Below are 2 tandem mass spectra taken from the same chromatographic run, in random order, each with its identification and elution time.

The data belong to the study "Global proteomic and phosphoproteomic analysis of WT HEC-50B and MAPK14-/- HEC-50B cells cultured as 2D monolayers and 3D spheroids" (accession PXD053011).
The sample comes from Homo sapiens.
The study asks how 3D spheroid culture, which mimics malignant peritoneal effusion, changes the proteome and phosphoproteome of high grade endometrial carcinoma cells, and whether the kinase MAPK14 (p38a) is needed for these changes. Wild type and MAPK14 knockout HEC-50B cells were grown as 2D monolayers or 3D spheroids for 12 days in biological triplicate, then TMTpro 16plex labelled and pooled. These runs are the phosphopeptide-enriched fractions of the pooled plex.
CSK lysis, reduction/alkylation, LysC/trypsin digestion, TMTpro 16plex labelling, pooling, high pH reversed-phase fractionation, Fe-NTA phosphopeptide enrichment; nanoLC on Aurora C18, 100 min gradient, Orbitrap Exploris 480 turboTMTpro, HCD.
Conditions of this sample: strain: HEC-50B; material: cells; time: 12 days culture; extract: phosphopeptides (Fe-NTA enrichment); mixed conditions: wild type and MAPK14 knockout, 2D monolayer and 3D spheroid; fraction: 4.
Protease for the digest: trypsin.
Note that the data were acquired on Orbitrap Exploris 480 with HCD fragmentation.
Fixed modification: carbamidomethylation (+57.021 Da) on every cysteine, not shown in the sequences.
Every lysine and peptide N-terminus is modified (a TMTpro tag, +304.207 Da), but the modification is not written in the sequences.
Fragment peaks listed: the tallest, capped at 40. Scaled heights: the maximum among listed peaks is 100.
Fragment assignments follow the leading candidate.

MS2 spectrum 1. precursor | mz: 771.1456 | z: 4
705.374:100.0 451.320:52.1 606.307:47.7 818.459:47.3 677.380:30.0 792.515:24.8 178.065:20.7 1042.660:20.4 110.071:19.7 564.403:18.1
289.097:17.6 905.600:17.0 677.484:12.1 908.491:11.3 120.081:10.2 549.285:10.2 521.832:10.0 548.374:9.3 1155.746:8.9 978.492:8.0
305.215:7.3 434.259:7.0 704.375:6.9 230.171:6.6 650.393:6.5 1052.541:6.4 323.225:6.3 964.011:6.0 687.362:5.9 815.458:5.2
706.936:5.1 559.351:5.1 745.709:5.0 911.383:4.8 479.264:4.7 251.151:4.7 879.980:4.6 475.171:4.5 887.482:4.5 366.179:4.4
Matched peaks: 451.320 -> y1; 564.403 -> y2; 677.484 -> y3; 792.515 -> y4; 905.600 -> y5; 1042.660 -> y6; 521.832 -> y6(2+); 1155.746 -> y7; 815.458 -> y10(2+); 879.980 -> y11(2+); 908.491 -> y12(2+); 1052.541 -> y14(2+); 434.259 -> b1; 549.285 -> b2; 606.307 -> b3; 705.374 -> b4; 818.459 -> b5; 978.492 -> b6; 964.011 -> y13-NH3(2+); 687.362 -> b4-H2O; 677.380 -> a4; 251.151 -> internal LH; 289.097 -> internal CQ; 366.179 -> internal HLD; 479.264 -> internal LHLD; 110.071 -> imm(H); 305.215 -> cleaved tag
Interpretation: EDGVLCCQGECQWLHLDLIK (0.99)
RT: 79.1 min

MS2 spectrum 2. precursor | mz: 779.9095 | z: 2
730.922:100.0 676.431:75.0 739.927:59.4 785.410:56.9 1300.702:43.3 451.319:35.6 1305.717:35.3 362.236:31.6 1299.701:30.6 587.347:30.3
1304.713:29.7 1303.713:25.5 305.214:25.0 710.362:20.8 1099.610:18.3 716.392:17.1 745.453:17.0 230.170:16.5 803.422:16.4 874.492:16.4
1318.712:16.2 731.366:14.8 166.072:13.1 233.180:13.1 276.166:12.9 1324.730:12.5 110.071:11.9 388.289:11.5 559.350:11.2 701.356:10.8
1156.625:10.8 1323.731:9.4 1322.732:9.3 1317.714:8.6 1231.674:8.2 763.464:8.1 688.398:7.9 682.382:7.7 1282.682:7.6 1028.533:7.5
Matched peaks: 451.319 -> y1; 676.431 -> y3; 362.236 -> b1; 587.347 -> b3; 716.392 -> b4; 745.453 -> y4-H3PO4; 874.492 -> y5-H3PO4; 1099.610 -> y7-H3PO4; 785.410 -> b5-H3PO4; 559.350 -> a3; 688.398 -> a4; 730.922 -> precursor-H3PO4(2+); 305.214 -> cleaved tag
Interpretation: GPQES(ph)PQK (0.99)
RT: 30.2 min